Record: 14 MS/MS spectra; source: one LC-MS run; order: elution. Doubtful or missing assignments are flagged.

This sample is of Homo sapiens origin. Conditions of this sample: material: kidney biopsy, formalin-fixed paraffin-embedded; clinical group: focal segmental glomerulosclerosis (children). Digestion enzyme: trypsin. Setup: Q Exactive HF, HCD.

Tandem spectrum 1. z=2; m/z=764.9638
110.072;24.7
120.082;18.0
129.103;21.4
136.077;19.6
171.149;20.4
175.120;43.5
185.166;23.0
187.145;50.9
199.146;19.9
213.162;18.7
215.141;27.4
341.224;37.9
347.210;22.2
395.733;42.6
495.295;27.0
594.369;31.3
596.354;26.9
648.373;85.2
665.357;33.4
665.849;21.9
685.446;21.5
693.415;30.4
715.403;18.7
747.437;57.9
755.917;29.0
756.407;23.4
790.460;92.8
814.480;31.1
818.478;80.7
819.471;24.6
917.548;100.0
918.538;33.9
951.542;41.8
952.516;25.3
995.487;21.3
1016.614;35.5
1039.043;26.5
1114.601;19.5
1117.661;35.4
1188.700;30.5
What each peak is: y1-H2O 129.103, internal-VV-CO 171.149, a2 185.166, internal-VV 199.146, b2 213.162, b3 341.224, b5-H2O 495.295, b6-H2O 594.369, y7 648.373, y8 747.437, y9 818.478, y10 917.548, y11 1016.614, y12 1117.661, y13 1188.700
Possible sequences:
  VLQATVVAVGSGSK[Dimethyl]GK - likely

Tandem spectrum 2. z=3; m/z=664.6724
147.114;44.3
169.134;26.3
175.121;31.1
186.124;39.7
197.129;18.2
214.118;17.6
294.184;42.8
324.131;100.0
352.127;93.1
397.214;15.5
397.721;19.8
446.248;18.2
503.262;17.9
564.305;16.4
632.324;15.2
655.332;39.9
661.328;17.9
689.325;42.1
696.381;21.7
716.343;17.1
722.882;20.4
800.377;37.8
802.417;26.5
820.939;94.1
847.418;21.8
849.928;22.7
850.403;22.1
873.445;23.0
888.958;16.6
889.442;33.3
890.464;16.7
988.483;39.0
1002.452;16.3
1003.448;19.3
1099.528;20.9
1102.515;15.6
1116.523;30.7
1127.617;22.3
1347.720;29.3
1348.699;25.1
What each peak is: y1 147.114, y3(2+) 197.129, y2 294.184, a3 324.131, b3 352.127, y10(2+) 564.305, b13(2+) 716.343, y13(2+) 722.882, b15(2+) 800.377, y15(2+) 820.939, y10 1127.617
Possible sequences:
  [Formyl]-EGHPVTSEPSRPEPAVFK - unlikely

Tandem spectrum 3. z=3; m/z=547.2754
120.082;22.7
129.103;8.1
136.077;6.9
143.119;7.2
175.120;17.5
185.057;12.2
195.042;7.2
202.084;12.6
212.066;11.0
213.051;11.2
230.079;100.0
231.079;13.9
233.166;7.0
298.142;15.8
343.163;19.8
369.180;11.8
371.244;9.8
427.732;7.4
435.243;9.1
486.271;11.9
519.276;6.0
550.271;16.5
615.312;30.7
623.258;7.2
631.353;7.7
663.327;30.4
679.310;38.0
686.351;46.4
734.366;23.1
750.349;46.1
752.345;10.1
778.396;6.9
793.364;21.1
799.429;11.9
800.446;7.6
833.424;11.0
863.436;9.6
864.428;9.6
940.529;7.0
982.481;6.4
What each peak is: y1 175.120, y4 519.276, b5 623.258, y6 663.327, y7 734.366, b7 793.364
Possible sequences:
  [Carbamidomethyl]-AHNQDLGLAGSC[Carbamidomethyl]LAR - unlikely
  AH[Carbamidomethyl]NQDLGLAGSC[Carbamidomethyl]LAR - unlikely
These differ only in where the modification sits.

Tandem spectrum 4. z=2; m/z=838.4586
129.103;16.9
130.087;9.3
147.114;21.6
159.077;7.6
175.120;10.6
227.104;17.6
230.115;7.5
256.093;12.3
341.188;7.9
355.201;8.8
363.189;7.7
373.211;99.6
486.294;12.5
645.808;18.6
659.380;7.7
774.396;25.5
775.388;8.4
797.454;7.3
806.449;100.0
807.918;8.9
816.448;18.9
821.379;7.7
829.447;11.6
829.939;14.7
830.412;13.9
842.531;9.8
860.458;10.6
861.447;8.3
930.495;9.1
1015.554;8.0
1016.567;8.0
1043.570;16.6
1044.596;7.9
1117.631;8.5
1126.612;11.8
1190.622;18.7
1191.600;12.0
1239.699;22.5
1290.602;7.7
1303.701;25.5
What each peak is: y1-H2O 129.103, y1-NH3 130.087, y1 147.114, b2 159.077, internal-PE 227.104, b3 230.115, y3-H2O 355.201, y3 373.211, y4 486.294, y12(2+) 659.380, precursor-CH4SO(2+) 806.449, b8 816.448, precursor-H2O(2+) 829.447, precursor-NH3(2+) 829.939, y8 860.458, b10 930.495, b11 1043.570, y10 1117.631, b12-CH4SO 1126.612, b12 1190.622, b13-CH4SO 1239.699, b13 1303.701
Possible sequences:
  SAAETVTK[Dimethyl]GGIM[Oxidation]LPEK - probable
Calculated mass: 1674.8862 Da
Cleavages seen: 10 of 15
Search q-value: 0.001
Order not shown by the fragments: S1-A2, T5-V6, T7-K8, P14-E15

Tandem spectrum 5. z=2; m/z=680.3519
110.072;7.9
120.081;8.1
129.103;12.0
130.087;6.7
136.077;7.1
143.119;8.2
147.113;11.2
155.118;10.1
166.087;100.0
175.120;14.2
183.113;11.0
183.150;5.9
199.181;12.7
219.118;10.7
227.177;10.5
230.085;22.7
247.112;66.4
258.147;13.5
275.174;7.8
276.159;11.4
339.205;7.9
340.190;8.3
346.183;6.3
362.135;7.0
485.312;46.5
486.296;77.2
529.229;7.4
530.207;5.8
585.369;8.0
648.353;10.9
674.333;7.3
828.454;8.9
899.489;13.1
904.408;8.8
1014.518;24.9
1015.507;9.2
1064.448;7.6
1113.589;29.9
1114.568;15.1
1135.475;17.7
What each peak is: y1-H2O 129.103, y1-NH3 130.087, y1 147.113, b2-CH4SO 183.113, a2 219.118, b2 247.112, y2-H2O 258.147, y2 276.159, internal-PIQ[Deamidated] 340.190, b3 346.183, y4 486.296, y5 585.369, precursor-CH4SO(2+) 648.353, y7 828.454, y8 899.489, y9 1014.518, y10 1113.589
Possible sequences:
  VM[Oxidation]VDANEVPIQ[Deamidated]K - likely
  VM[Oxidation]VDAN[Deamidated]EVPIQK - unlikely
These differ only in where the modification sits.

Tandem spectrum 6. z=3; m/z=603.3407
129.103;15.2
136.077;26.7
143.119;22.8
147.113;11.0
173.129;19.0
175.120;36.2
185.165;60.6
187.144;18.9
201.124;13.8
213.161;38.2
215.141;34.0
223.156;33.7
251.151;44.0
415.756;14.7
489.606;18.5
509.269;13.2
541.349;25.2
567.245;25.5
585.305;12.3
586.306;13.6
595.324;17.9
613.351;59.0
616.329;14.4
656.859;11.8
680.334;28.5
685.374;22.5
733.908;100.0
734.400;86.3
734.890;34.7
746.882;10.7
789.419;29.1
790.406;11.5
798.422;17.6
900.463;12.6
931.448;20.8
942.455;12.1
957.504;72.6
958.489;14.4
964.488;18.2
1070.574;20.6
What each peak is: y1 175.120, a2 185.165, b2 213.161, y15(3+) 489.606, y12(2+) 613.351, y13(2+) 656.859, y14(2+) 685.374, y15(2+) 733.908, y16-H2O(2+) 789.419, y16(2+) 798.422
Possible sequences:
  LVEPGSPAEK[Dimethyl]AGLLAGDR - unlikely

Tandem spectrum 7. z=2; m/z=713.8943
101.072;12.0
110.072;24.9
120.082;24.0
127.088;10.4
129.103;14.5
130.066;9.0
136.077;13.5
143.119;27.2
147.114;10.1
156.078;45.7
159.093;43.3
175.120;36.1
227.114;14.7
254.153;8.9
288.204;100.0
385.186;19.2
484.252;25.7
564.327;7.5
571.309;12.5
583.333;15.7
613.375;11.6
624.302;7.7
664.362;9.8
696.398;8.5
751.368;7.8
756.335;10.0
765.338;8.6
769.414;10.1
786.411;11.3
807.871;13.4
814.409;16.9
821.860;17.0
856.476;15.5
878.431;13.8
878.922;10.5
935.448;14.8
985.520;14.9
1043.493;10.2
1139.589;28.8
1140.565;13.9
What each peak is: a2 143.119, immonium W 159.093, y1 175.120, y2 288.204, y8-H2O(2+) 484.252, y9(2+) 564.327, b5 571.309, y5 613.375, y11(2+) 664.362, b7 814.409, y7 856.476, y8 985.520, b10 1139.589
Possible sequences:
  VAEK[Methyl]EGWPLDIR - possible

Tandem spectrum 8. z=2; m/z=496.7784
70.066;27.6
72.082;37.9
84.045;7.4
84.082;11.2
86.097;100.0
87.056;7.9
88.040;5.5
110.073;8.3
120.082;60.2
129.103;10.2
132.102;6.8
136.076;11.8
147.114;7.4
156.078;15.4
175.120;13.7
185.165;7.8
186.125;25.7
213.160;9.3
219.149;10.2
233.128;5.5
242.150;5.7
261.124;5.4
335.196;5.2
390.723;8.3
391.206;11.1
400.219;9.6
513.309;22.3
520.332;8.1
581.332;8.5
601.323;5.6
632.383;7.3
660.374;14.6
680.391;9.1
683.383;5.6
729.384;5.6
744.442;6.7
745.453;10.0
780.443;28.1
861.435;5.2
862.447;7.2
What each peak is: immonium L/I 86.097, immonium N 87.056, immonium F 120.082, y1 132.102, b3 400.219, b4 513.309, b5 660.374, b6-H2O 729.384, b7 861.435
Possible sequences:
  K[Methyl]NE[Methyl]LFSNL - unlikely

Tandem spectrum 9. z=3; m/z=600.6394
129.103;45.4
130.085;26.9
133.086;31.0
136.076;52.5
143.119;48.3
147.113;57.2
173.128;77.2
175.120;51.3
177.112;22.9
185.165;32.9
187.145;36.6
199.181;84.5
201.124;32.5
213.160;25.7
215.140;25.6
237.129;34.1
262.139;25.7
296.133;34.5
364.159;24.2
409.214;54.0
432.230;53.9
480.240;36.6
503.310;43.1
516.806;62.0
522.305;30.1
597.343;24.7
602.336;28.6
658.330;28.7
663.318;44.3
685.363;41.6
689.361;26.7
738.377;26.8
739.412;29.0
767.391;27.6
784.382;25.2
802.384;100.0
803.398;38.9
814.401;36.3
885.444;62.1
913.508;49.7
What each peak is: y1-H2O 129.103, y1-NH3 130.085, immonium Y 136.076, y1 147.113, y2 262.139, y3 409.214, y4 522.305, b6 658.330, y5 685.363, b8-H2O 784.382, b8 802.384, y6 814.401, y7 885.444
Possible sequences:
  K[Methyl]M[Oxidation]GAPE[Methyl]SGLAEYLFDK - likely
  K[Methyl]MGAP[Oxidation]E[Methyl]SGLAEYLFDK - unlikely
These differ only in where the modification sits.

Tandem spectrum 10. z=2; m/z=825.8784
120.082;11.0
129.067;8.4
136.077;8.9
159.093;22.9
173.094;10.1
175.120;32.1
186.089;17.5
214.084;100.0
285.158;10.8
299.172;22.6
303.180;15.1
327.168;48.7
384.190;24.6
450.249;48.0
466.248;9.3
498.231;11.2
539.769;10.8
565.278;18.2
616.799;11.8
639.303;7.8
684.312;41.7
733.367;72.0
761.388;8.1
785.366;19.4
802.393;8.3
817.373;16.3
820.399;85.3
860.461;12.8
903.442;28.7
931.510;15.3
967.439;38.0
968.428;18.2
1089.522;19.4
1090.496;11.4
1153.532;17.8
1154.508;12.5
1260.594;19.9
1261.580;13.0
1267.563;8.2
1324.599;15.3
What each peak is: immonium F 120.082, immonium W 159.093, y1 175.120, a2 186.089, b2 214.084, internal-LGN 285.158, a3 299.172, y2 303.180, b3 327.168, b4 384.190, y3 450.249, b5 498.231, y4 565.278, b6 684.312, y6 733.367, y7-H2O 802.393, y7 820.399, y8-CH4SO 903.442, y8 967.439, y9-CH4SO 1089.522, y10 1267.563
Possible sequences:
  [Formyl]-GQLGNWM[Oxidation]SPADFQR - probable
Calculated mass: 1649.7256 Da
Cleavages seen: 11 of 13
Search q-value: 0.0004
Order not shown by the fragments: G1-Q2, P9-A10

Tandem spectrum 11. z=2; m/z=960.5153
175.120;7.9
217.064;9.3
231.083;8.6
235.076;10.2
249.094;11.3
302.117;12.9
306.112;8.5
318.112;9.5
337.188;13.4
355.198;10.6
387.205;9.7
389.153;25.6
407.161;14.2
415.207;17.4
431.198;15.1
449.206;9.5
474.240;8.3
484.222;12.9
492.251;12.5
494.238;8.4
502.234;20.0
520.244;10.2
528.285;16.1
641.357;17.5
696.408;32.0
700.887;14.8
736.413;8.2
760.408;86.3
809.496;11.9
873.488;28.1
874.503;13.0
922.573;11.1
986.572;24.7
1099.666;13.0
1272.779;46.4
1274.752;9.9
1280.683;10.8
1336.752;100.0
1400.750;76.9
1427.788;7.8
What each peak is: y1 175.120, internal-PGM[Dioxidation] 318.112, internal-APGM[Dioxidation] 389.153, b4-H2O 415.207, internal-PGM[Dioxidation]I 431.198, y6-CH4SO 696.408, y6 760.408, y7-CH4SO 809.496, y7 873.488, y8-CH4SO 922.573, y8 986.572, y9 1099.666
Possible sequences:
  ITMSAPGM[Dioxidation]ILLPVIM[Oxidation]ER - unlikely
  ITMSAPGM[Dioxidation]ILLP[Oxidation]VIMER - unlikely
These differ only in where the modification sits.

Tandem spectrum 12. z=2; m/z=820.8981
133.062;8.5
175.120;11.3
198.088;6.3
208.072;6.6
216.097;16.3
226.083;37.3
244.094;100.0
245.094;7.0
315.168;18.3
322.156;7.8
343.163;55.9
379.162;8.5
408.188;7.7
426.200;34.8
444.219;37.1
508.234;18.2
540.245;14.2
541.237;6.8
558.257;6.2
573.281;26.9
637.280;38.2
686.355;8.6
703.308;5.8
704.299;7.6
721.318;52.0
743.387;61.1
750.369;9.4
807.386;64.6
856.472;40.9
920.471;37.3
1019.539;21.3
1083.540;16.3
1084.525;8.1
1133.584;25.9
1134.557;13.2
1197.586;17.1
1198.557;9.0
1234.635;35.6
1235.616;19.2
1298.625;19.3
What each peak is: y1 175.120, a2 216.097, b2-H2O 226.083, b2 244.094, a3 315.168, y2 322.156, b3 343.163, internal-TNY 379.162, b4-H2O 426.200, y3 508.234, b5-H2O 540.245, b5 558.257, y4-CH4SO 573.281, y4 637.280, b6-H2O 703.308, b6-NH3 704.299, b6 721.318, y6-CH4SO 743.387, y5 750.369, y6 807.386, y7-CH4SO 856.472, y7 920.471, y8-CH4SO 1019.539, y8 1083.540, y9-CH4SO 1133.584, y9 1197.586, y10-CH4SO 1234.635, y10 1298.625
Possible sequences:
  [Formyl]-SQVTNYLGIEWM[Oxidation]R - probable
Calculated mass: 1639.7664 Da
Cleavages seen: 11 of 12
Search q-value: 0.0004
Order not shown by the fragments: S1-Q2

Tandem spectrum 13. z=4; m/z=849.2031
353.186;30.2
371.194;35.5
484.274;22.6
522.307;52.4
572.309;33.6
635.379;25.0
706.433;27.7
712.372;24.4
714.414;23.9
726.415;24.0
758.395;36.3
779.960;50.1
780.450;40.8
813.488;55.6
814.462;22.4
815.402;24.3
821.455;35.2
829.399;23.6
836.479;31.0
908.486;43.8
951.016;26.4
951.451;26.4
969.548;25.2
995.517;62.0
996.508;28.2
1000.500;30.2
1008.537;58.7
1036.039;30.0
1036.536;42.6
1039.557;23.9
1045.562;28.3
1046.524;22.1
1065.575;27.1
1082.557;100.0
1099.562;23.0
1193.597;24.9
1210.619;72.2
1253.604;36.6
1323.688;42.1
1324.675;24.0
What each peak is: y4 522.307, y5 635.379, y6 706.433, b15-H2O(2+) 712.372, b9 813.488, y7 821.455, y8 908.486, y9 995.517, b21(2+) 1036.039, b21(2+) M+1 1036.536, y10 1082.557, y11-NH3 1193.597, y11 1210.619, y12 1323.688
Possible sequences:
  AALSAGK[Dimethyl]VSPETVDSVIM[Oxidation]GNVLQSSSDAIYLAR - unlikely
  AALSAGK[Dimethyl]VSP[Oxidation]ETVDSVIMGNVLQSSSDAIYLAR - unlikely
These differ only in where the modification sits.

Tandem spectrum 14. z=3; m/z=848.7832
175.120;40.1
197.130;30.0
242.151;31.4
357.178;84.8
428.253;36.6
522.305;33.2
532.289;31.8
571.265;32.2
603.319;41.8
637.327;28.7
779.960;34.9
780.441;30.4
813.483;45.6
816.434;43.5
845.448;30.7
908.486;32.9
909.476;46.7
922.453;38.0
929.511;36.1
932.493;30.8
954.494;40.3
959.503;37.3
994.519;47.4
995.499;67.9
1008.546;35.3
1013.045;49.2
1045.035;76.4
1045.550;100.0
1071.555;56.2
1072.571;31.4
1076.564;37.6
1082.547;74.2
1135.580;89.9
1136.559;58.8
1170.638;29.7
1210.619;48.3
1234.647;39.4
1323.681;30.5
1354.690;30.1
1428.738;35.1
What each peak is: b3 242.151, b4 357.178, y5 637.327, y17(2+) 909.476, y8 922.453, b20(2+) 954.494, y19(2+) 994.519, y20-CH4SO(2+) 1013.045, y20(2+) 1045.035, y11 1135.580, y12-CH4SO 1170.638, y12 1234.647, y13-NH3 1354.690, y14 1428.738
Possible sequences:
  LGADVTAVEFLGHVGGVGIDM[Oxidation]E[Methyl]ISK - unlikely
  LGADVTAVEFLGHVGGVGIDM[Oxidation]EISK[Methyl] - unlikely
These differ only in where the modification sits.